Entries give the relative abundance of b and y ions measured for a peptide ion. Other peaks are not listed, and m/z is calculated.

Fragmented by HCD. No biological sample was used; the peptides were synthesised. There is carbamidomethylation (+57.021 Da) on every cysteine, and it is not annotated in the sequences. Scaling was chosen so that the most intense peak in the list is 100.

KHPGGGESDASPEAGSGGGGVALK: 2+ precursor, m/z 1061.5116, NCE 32
mz:147.113; rel_int:8; ann:y1 / mz:260.197; rel_int:6; ann:y2 / mz:266.161; rel_int:33; ann:b2 / mz:331.234; rel_int:18; ann:y3 / mz:487.324; rel_int:5; ann:y5
mz:544.345; rel_int:8; ann:y6 / mz:658.388; rel_int:12; ann:y8 / mz:663.321; rel_int:6; ann:b7 / mz:745.420; rel_int:8; ann:y9 / mz:802.442; rel_int:17; ann:y10
mz:846.864; rel_int:11; ann:b20++ / mz:865.380; rel_int:10; ann:b9 / mz:873.479; rel_int:12; ann:y11 / mz:896.398; rel_int:7; ann:b21++ / mz:928.935; rel_int:100; ann:y22++
mz:931.917; rel_int:13; ann:b22++ / mz:988.459; rel_int:18; ann:b23++ / mz:997.464; rel_int:36; ann:y23++ / mz:1023.449; rel_int:13; ann:b11 / mz:1099.574; rel_int:50; ann:y13
mz:1186.606; rel_int:14; ann:y14 / mz:1257.643; rel_int:22; ann:y15 / mz:1459.702; rel_int:6; ann:y17 / mz:1645.766; rel_int:5; ann:y19 / mz:1759.809; rel_int:7; ann:y21
mz:1856.862; rel_int:26; ann:y22

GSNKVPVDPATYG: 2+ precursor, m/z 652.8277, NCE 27
mz:145.061; rel_int:1; ann:b2 / mz:239.103; rel_int:66; ann:y2 / mz:259.104; rel_int:3; ann:b3 / mz:340.150; rel_int:19; ann:y3 / mz:387.199; rel_int:26; ann:b4
mz:399.211; rel_int:3; ann:b8++ / mz:447.738; rel_int:16; ann:b9++ / mz:483.256; rel_int:12; ann:b10++ / mz:486.267; rel_int:100; ann:b5 / mz:508.240; rel_int:34; ann:y5
mz:533.780; rel_int:17; ann:b11++ / mz:583.320; rel_int:3; ann:b6 / mz:615.312; rel_int:3; ann:b12++ / mz:623.267; rel_int:7; ann:y6 / mz:682.388; rel_int:14; ann:b7
mz:797.415; rel_int:44; ann:b8 / mz:819.388; rel_int:34; ann:y8 / mz:894.468; rel_int:1; ann:b9 / mz:918.457; rel_int:6; ann:y9 / mz:965.505; rel_int:23; ann:b10
mz:1046.552; rel_int:1; ann:y10 / mz:1066.553; rel_int:35; ann:b11 / mz:1160.595; rel_int:1; ann:y11

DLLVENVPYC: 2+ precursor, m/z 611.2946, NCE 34
mz:179.048; rel_int:100; ann:y1 / mz:229.118; rel_int:59; ann:b2 / mz:342.112; rel_int:30; ann:y2 / mz:342.202; rel_int:44; ann:b3 / mz:439.165; rel_int:86; ann:y3
mz:441.271; rel_int:13; ann:b4 / mz:570.313; rel_int:6; ann:b5 / mz:684.356; rel_int:6; ann:b6 / mz:783.425; rel_int:11; ann:b7

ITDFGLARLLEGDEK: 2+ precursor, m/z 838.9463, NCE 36
mz:147.113; rel_int:84; ann:y1 / mz:215.139; rel_int:37; ann:b2 / mz:276.155; rel_int:100; ann:y2 / mz:330.166; rel_int:40; ann:b3 / mz:391.182; rel_int:17; ann:y3
mz:448.204; rel_int:55; ann:y4 / mz:534.256; rel_int:13; ann:b5 / mz:577.246; rel_int:29; ann:y5 / mz:600.833; rel_int:10; ann:y11++ / mz:647.340; rel_int:3; ann:b6
mz:674.367; rel_int:43; ann:y12++ / mz:690.330; rel_int:13; ann:y6 / mz:731.880; rel_int:14; ann:y13++ / mz:782.404; rel_int:28; ann:y14++ / mz:803.415; rel_int:10; ann:y7
mz:874.478; rel_int:25; ann:b8 / mz:987.562; rel_int:17; ann:b9 / mz:1030.553; rel_int:35; ann:y9 / mz:1100.646; rel_int:12; ann:b10 / mz:1143.637; rel_int:13; ann:y10
mz:1200.658; rel_int:56; ann:y11 / mz:1229.689; rel_int:24; ann:b11 / mz:1286.710; rel_int:8; ann:b12 / mz:1347.727; rel_int:31; ann:y12 / mz:1401.737; rel_int:81; ann:b13
mz:1462.754; rel_int:40; ann:y13 / mz:1530.780; rel_int:12; ann:b14 / mz:1563.801; rel_int:19; ann:y14

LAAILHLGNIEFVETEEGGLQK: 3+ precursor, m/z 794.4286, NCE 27
mz:147.113; rel_int:13; ann:y1 / mz:185.128; rel_int:3; ann:b2 / mz:256.166; rel_int:9; ann:b3 / mz:275.171; rel_int:11; ann:y2 / mz:369.250; rel_int:23; ann:b4
mz:388.255; rel_int:5; ann:y3 / mz:431.219; rel_int:6; ann:y8++ / mz:445.277; rel_int:10; ann:y4 / mz:482.334; rel_int:13; ann:b5 / mz:495.741; rel_int:4; ann:y9++
mz:502.298; rel_int:43; ann:y5 / mz:508.816; rel_int:3; ann:b10++ / mz:545.275; rel_int:6; ann:y10++ / mz:573.338; rel_int:48; ann:b11++ / mz:619.393; rel_int:10; ann:b6
mz:631.341; rel_int:46; ann:y6 / mz:646.872; rel_int:25; ann:b12++ / mz:696.406; rel_int:12; ann:b13++ / mz:732.477; rel_int:10; ann:b7 / mz:760.384; rel_int:38; ann:y7
mz:760.927; rel_int:5; ann:b14++ / mz:861.431; rel_int:72; ann:y8 / mz:950.476; rel_int:13; ann:y17++ / mz:990.474; rel_int:100; ann:y9 / mz:1007.018; rel_int:13; ann:y18++
mz:1016.625; rel_int:7; ann:b10 / mz:1089.542; rel_int:41; ann:y10 / mz:1134.597; rel_int:21; ann:y21++ / mz:1145.668; rel_int:47; ann:b11 / mz:1236.611; rel_int:11; ann:y11
mz:1292.736; rel_int:35; ann:b12 / mz:1391.805; rel_int:12; ann:b13 / mz:1520.847; rel_int:6; ann:b14 / mz:1649.802; rel_int:3; ann:y15

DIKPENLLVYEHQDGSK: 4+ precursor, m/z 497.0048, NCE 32
mz:147.113; rel_int:52; ann:y1 / mz:229.118; rel_int:22; ann:b2 / mz:234.145; rel_int:11; ann:y2 / mz:291.166; rel_int:37; ann:y3 / mz:336.159; rel_int:26; ann:y6++
mz:349.179; rel_int:5; ann:b6++ / mz:357.213; rel_int:7; ann:b3 / mz:400.680; rel_int:17; ann:y7++ / mz:405.721; rel_int:5; ann:b7++ / mz:406.193; rel_int:12; ann:y4
mz:482.212; rel_int:100; ann:y8++ / mz:531.746; rel_int:94; ann:y9++ / mz:534.252; rel_int:26; ann:y5 / mz:543.602; rel_int:6; ann:y14+++ / mz:583.309; rel_int:15; ann:b5
mz:586.300; rel_int:11; ann:y15+++ / mz:588.288; rel_int:33; ann:y10++ / mz:644.830; rel_int:7; ann:y11++ / mz:671.311; rel_int:65; ann:y6 / mz:697.352; rel_int:69; ann:b6
mz:766.373; rel_int:13; ann:y13++ / mz:800.353; rel_int:40; ann:y7 / mz:810.436; rel_int:37; ann:b7 / mz:923.520; rel_int:7; ann:b8 / mz:963.417; rel_int:49; ann:y8
mz:1062.485; rel_int:8; ann:y9

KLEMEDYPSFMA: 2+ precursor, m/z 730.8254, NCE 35
mz:221.095; rel_int:100; ann:y2 / mz:242.186; rel_int:5; ann:b2 / mz:368.164; rel_int:7; ann:y3 / mz:371.229; rel_int:10; ann:b3 / mz:455.196; rel_int:3; ann:y4
mz:455.205; rel_int:3; ann:b7++ / mz:502.269; rel_int:10; ann:b4 / mz:547.247; rel_int:4; ann:b9++ / mz:552.249; rel_int:24; ann:y5 / mz:631.312; rel_int:25; ann:b5
mz:715.312; rel_int:4; ann:y6 / mz:746.339; rel_int:55; ann:b6 / mz:909.402; rel_int:96; ann:b7 / mz:1006.455; rel_int:3; ann:b8 / mz:1093.487; rel_int:46; ann:b9
mz:1240.555; rel_int:43; ann:b10

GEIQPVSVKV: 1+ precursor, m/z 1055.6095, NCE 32
mz:187.071; rel_int:13; ann:b2 / mz:246.181; rel_int:25; ann:y2 / mz:300.155; rel_int:27; ann:b3 / mz:345.250; rel_int:4; ann:y3 / mz:428.214; rel_int:17; ann:b4
mz:432.282; rel_int:27; ann:y4 / mz:525.267; rel_int:10; ann:b5 / mz:531.350; rel_int:3; ann:y5 / mz:624.335; rel_int:14; ann:b6 / mz:628.403; rel_int:100; ann:y6
mz:711.367; rel_int:15; ann:b7 / mz:756.461; rel_int:6; ann:y7 / mz:810.436; rel_int:15; ann:b8 / mz:869.545; rel_int:6; ann:y8

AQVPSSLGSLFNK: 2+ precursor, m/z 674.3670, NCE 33
mz:147.113; rel_int:2; ann:y1 / mz:200.103; rel_int:100; ann:b2 / mz:261.156; rel_int:4; ann:y2 / mz:299.171; rel_int:13; ann:b3 / mz:396.224; rel_int:1; ann:b4
mz:408.224; rel_int:4; ann:y3 / mz:483.256; rel_int:1; ann:b5 / mz:521.308; rel_int:3; ann:y4 / mz:525.285; rel_int:17; ann:y10++ / mz:570.288; rel_int:1; ann:b6
mz:574.819; rel_int:3; ann:y11++ / mz:608.340; rel_int:3; ann:y5 / mz:665.362; rel_int:9; ann:y6 / mz:683.372; rel_int:1; ann:b7 / mz:740.394; rel_int:1; ann:b8
mz:778.446; rel_int:3; ann:y7 / mz:865.478; rel_int:6; ann:y8 / mz:952.510; rel_int:7; ann:y9 / mz:1049.563; rel_int:52; ann:y10 / mz:1087.578; rel_int:1; ann:b11
mz:1148.631; rel_int:6; ann:y11

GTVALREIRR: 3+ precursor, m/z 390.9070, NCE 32
mz:159.076; rel_int:22; ann:b2 / mz:166.114; rel_int:2; ann:y2++ / mz:175.119; rel_int:100; ann:y1 / mz:222.656; rel_int:83; ann:y3++ / mz:258.145; rel_int:2; ann:b3
mz:287.177; rel_int:1; ann:y4++ / mz:329.182; rel_int:2; ann:b4 / mz:331.220; rel_int:2; ann:y2 / mz:365.228; rel_int:3; ann:y5++ / mz:421.770; rel_int:11; ann:y6++
mz:442.266; rel_int:3; ann:b5 / mz:444.304; rel_int:4; ann:y3 / mz:457.288; rel_int:79; ann:y7++ / mz:498.801; rel_int:55; ann:b9++ / mz:506.822; rel_int:69; ann:y8++
mz:573.347; rel_int:3; ann:y4 / mz:598.367; rel_int:14; ann:b6 / mz:727.410; rel_int:12; ann:b7 / mz:840.494; rel_int:3; ann:b8

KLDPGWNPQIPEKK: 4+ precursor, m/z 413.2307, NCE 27
mz:147.113; rel_int:24; ann:y1 / mz:242.186; rel_int:4; ann:b2 / mz:251.155; rel_int:23; ann:y4++ / mz:275.208; rel_int:20; ann:y2 / mz:280.504; rel_int:16; ann:y7+++
mz:307.697; rel_int:3; ann:y5++ / mz:349.187; rel_int:3; ann:b6++ / mz:357.213; rel_int:51; ann:b3 / mz:371.727; rel_int:3; ann:y6++ / mz:406.208; rel_int:2; ann:b7++
mz:420.253; rel_int:100; ann:y7++ / mz:454.266; rel_int:5; ann:b4 / mz:454.735; rel_int:3; ann:b8++ / mz:477.274; rel_int:21; ann:y8++ / mz:501.303; rel_int:48; ann:y4
mz:511.287; rel_int:57; ann:b5 / mz:570.314; rel_int:12; ann:y9++ / mz:575.306; rel_int:14; ann:b10++ / mz:614.387; rel_int:22; ann:y5 / mz:697.367; rel_int:19; ann:b6
mz:742.446; rel_int:6; ann:y6 / mz:811.410; rel_int:3; ann:b7 / mz:839.499; rel_int:12; ann:y7